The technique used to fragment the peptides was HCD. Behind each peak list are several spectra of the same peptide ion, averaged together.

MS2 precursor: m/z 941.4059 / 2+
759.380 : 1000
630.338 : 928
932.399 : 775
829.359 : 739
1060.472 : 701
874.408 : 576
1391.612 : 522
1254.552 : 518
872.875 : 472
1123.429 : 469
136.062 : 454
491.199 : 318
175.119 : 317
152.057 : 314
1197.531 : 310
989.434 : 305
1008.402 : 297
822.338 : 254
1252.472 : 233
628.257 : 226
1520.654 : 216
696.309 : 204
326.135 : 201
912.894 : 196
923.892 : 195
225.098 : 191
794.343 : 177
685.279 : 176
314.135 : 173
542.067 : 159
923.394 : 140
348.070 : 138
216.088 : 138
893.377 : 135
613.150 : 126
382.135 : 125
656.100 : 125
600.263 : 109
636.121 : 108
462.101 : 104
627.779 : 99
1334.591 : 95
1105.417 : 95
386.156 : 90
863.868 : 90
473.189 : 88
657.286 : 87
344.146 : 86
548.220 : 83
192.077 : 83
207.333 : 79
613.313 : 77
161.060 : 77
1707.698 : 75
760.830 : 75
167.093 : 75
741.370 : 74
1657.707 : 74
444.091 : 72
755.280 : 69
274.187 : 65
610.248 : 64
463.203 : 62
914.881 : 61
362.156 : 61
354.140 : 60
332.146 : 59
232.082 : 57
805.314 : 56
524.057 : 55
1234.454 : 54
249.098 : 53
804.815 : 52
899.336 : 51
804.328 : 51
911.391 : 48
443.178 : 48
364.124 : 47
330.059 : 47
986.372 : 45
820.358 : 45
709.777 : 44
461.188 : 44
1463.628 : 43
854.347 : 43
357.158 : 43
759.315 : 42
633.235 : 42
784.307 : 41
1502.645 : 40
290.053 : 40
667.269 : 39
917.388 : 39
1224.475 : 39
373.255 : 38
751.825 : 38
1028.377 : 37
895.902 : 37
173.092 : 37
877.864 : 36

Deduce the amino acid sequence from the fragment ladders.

Precursor m/z = 941.4059, charge = 2+, neutral mass = 1880.797 Da.

We read the y series from the C-terminus, starting from water plus a proton (19.018):
y1 175.119: +156.101 = R
y2 274.187: +99.068 = V
y3 373.255: +99.068 = V
y5 630.338: +257.083 = possibly E + Q
y6 759.380: +129.042 = E
y7 874.408: +115.028 = D
y8 989.434: +115.026 = D
y9 1060.472: +71.038 = A
y? 1254.552: +194.080 = possibly G + H
y? 1391.612: +137.060 = H
y? 1520.654: +129.042 = E
y? 1657.707: +137.053 = H
From the final y ion to the whole peptide (MH+): 224.10 = possibly H + S

Here is the b series, read from the N-terminus and starting from a proton (1.007):
b2 225.098: +224.091 = possibly H + S
b3 362.156: +137.058 = H
b4 491.199: +129.043 = E
b5 628.257: +137.058 = H
b? 822.338: +194.081 = possibly G + H
b? 893.377: +71.039 = A
b? 1008.402: +115.025 = D
b? 1123.429: +115.027 = D
b? 1252.472: +129.043 = E
b? 1707.698: +455.226 = an unassigned stretch
End of the b ladder to MH+ - H2O: 156.10 = R

Sequence with mass gaps: [gap 224.091]HEH[gap 194.081]ADDE[gap 257.083]VVR.

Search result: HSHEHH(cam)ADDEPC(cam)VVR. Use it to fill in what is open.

224.091 = HS (calculated 224.091)
194.081 = H(cam) (calculated 194.080)
257.083 = PC(cam) (calculated 257.083)
Its calculated mass is 1880.797 Da, and the precursor gives 1880.797.

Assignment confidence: good
Close rivals: HSHEH(cam)HADDEPC(cam)VVR (speculative)
Marked peaks (first sequence): 175.12 (y1); 225.10 (b2); 274.19 (y2); 332.15 (int. HH(cam)); 344.15 (b3-H2O); 354.14 (int. SHE); 357.16 (int. PC(cam)V); 362.16 (b3); 373.26 (y3); 443.18 (int. EHH(cam)-H2O); 461.19 (int. EHH(cam)); 463.20 (a4); 473.19 (b4-H2O); 491.20 (b4); 600.26 (a5); 610.25 (b5-H2O); 613.31 (y5-NH3); 627.78 (y10++); 628.26 (b5); 630.34 (y5); 696.31 (y11++); 741.37 (y6-H2O); 751.83 (y12-H2O++); 755.28 (b12++); 759.38 (y6); 760.83 (y12++); 794.34 (a6); 804.33 (b6-H2O); 804.82 (b13++); 805.31 (b13++ 13C); 820.36 (y13-H2O++); 822.34 (b6); 829.36 (y13++); 854.35 (b14++); 863.87 (y14-H2O++); 872.88 (y14++); 874.41 (y7); 893.38 (b7); 932.40 (precursor-H2O++); 989.43 (y8); 1008.40 (b8); 1060.47 (y9); 1105.42 (b9-H2O); 1123.43 (b9); 1224.48 (a10); 1234.45 (b10-H2O); 1252.47 (b10); 1254.55 (y10); 1391.61 (y11); 1502.65 (y12-H2O); 1520.65 (y12); 1657.71 (y13); 1707.70 (b14)